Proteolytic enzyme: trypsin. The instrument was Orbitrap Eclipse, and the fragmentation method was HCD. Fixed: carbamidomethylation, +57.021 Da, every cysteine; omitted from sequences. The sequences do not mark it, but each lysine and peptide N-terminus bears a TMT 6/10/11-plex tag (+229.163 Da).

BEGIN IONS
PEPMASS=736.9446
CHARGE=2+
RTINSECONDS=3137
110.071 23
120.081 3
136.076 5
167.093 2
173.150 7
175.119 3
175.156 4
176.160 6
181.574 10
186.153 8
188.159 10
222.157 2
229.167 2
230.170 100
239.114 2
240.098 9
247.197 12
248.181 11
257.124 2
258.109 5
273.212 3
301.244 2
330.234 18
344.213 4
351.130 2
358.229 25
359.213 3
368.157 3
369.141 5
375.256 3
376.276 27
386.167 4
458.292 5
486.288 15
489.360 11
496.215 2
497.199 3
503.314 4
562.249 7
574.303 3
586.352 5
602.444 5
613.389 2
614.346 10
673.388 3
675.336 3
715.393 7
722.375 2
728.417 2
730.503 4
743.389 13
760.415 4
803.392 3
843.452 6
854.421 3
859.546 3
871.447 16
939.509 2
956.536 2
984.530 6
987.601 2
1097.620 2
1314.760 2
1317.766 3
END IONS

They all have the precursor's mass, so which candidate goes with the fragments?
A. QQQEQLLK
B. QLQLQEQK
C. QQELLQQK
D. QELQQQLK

A

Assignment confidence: firm
Peak annotations: {"y1": 376.276, "y2": 489.360, "y3": 602.444, "y4": 730.503, "y5": 859.546, "y6": 987.601, "b1": 358.229, "b2": 486.288, "b3": 614.346, "b4": 743.389, "b5": 871.447, "b6": 984.530, "b7": 1097.620, "b5-NH3": 854.421, "a1": 330.234, "a2": 458.292, "a3": 586.352, "a4": 715.393, "a5": 843.452, "a6": 956.536, "internal-QQE-H2O": 368.157, "internal-QQE": 386.167, "tag ion": 230.170}